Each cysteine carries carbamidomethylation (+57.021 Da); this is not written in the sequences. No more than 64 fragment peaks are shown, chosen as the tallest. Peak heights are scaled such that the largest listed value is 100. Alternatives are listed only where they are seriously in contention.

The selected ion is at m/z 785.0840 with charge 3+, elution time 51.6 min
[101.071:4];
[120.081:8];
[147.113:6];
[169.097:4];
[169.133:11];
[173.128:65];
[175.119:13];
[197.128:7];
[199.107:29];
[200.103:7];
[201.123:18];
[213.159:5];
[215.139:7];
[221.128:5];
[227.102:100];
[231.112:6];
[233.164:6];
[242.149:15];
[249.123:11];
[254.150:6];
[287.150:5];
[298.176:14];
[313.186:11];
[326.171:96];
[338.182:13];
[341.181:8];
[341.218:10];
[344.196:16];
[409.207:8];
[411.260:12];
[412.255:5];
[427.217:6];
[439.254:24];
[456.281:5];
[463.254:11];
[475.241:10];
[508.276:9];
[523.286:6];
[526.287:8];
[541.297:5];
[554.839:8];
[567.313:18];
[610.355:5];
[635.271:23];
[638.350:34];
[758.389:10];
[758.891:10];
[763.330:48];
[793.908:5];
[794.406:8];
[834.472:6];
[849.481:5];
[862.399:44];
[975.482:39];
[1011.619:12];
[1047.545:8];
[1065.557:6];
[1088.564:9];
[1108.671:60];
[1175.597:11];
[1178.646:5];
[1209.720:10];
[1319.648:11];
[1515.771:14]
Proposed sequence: SLPEVLQAPVGSSILVQCHYR, very strong, 99%
PTMs: only the fixed ones | Molecular formula: C104H169N29O31S | Calculated monoisotopic mass: 2352.2260 Da | Precursor error: +1.8 ppm | Intensity explained: 61% | Neutral mass: 2352.230 Da | Order taken from the database: S1-L2, L6-Q7, P9-V10, G11-S12
Labelled peaks: 175.119 -> y1, 338.182 -> y2, 475.241 -> y3, 635.271 -> y4, 763.330 -> y5, 862.399 -> y6, 975.482 -> y7, 1088.564 -> y8, 1175.597 -> y9, 1319.648 -> y11, 1515.771 -> y13, 758.389 -> y13++, 793.908 -> y14++, 201.123 -> b2, 298.176 -> b3, 427.217 -> b4, 526.287 -> b5, 1178.646 -> b12, 409.207 -> b4-H2O, 508.276 -> b5-H2O, 173.128 -> a2, 254.150 -> int. PVG, 313.186 -> int. LQA, 326.171 -> int. PEV, 341.181 -> int. PVGS, 341.218 -> int. VLQ, 412.255 -> int. VLQA, 439.254 -> int. LPEV, 541.297 -> int. PVGSSI, 567.313 -> int. PEVLQ, 638.350 -> int. PEVLQA, 101.071 -> immonium Q, 758.891 -> y13++ iso1, 794.406 -> y14++ iso1

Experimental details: Species of origin: Homo sapiens. Sample details: clinical group: histologically normal; time: adult; material: platelets; extract: basic reversed-phase peptide fractionation; method: basic reversed-phase fractionation, LTQ Orbitrap Velos; fraction: 03. Note that fragmentation was by HCD.